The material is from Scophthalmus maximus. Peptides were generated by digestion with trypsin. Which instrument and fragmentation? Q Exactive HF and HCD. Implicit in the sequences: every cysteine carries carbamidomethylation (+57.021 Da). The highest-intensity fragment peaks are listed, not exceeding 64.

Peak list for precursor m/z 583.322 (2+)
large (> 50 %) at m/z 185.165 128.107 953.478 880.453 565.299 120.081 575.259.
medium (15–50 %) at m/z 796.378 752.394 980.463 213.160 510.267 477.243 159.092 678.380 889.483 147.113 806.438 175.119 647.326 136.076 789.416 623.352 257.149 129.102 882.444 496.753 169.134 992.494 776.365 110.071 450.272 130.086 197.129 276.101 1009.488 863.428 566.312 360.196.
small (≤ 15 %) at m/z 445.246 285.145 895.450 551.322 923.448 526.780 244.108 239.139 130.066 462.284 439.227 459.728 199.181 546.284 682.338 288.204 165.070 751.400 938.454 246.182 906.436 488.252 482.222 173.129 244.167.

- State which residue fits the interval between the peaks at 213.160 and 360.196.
  The residue matching the gap of 147.036 is methionine (M) with oxidation, residue mass 147.035.

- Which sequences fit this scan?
  LVM(ox)QLN(deam)GFVK [confident, 99%]

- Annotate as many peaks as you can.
  Imm-F (120.08), y1-H2O (129.10), y1-NH3 (130.09), y1 (147.11), a2 (185.17), b2 (213.16), y2 (246.18), b3 (360.20), y8-CH4SO^2 (445.25), y4 (450.27), y8^2 (477.24), b4 (488.25), y9^2 (526.78), precursor-CH4SO^2 (551.32), y5 (565.30), y6 (678.38), y7-NH3 (789.42), y7 (806.44), y8-CH4SO (889.48), y8 (953.48)